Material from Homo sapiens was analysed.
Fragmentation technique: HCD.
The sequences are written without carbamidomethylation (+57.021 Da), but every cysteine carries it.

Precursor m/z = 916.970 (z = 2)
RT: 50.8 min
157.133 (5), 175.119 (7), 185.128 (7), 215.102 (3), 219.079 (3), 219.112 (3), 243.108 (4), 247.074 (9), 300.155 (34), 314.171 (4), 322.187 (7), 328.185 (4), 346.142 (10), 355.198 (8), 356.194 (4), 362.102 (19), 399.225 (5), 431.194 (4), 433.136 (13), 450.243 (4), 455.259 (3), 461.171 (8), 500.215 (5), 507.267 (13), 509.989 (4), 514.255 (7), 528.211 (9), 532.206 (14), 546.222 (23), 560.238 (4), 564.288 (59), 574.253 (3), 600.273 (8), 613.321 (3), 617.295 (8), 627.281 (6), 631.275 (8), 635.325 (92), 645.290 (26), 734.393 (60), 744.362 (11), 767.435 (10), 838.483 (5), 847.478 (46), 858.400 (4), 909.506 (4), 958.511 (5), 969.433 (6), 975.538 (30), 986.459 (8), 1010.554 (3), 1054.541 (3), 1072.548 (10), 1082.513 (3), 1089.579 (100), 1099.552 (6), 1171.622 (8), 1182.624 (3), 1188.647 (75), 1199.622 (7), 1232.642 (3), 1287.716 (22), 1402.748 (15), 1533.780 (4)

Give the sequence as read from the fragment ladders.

Precursor record: m/z 916.970 | charge 2+ | neutral mass 1831.925 Da.

Beginning at water plus a proton (19.018), read the y ions from the C-terminus:
y1 175.119: +156.101 = R
y2 322.187: +147.068 = F
y3 450.243: +128.056 = Q
y4 507.267: +57.024 = G
y5 564.288: +57.021 = G
y6 635.325: +71.037 = A
y7 734.393: +99.068 = V
y8 847.478: +113.085 = L/I
y9 975.538: +128.060 = Q
y10 1089.579: +114.041 = N
y11 1188.647: +99.068 = V
y12 1287.716: +99.069 = V
y13 1402.748: +115.032 = D
y14 1533.780: +131.032 = M
Subtract the last y ion from the whole peptide (MH+): 299.15 = maybe L/I + W; order not shown

The b series goes from the N-terminus, and its starting value is a proton (1.007):
b2 185.128: +184.121 = maybe A + L/I; order not shown
b3 300.155: +115.027 = D
b4 431.194: +131.039 = M
b5 546.222: +115.028 = D
b6 645.290: +99.068 = V
b7 744.362: +99.072 = V
b8 858.400: +114.038 = N
b9 986.459: +128.059 = Q
b10 1099.552: +113.093 = L/I

What the steps support is <gap 184.121>DMDVVNQLVAGGQFR; they leave the rest open. Each L may be isoleucine.

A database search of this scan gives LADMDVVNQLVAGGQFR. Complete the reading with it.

- LA: calculated 184.121, observed 184.121
Its calculated mass is 1831.925 Da, and the precursor gives 1831.925.

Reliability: almost certain, 99%
Labelled peaks: 175.119 (y1 +R), 322.187 (y2 +F), 450.243 (y3 +Q), 507.267 (y4 +G), 564.288 (y5 +G), 635.325 (y6 +A), 734.393 (y7 +V), 847.478 (y8 +L), 975.538 (y9 +Q), 1089.579 (y10 +N), 1188.647 (y11 +V), 1287.716 (y12 +V), 1402.748 (y13 +D), 1533.780 (y14 +M), 185.128 (b2 +LA), 300.155 (b3 +D), 431.194 (b4 +M), 546.222 (b5 +D), 645.290 (b6 +V), 744.362 (b7 +V), 858.400 (b8 +N), 986.459 (b9 +Q), 1099.552 (b10 +L), 958.511 (y9-17), 1072.548 (y10-17), 1171.622 (y11-17), 528.211 (b5-18), 627.281 (b6-18), 969.433 (b9-17), 1082.513 (b10-17), 157.133 (a2), 617.295 (a6), 215.102 (int. DV), 219.079 (int. DM-28), 243.108 (int. NQ), 247.074 (int. DM), 314.171 (int. DVV), 346.142 (int. MDV), 356.194 (int. NQL), 362.102 (int. DMD), 433.136 (int. ADMD), 455.259 (int. VNQL), 461.171 (int. DMDV)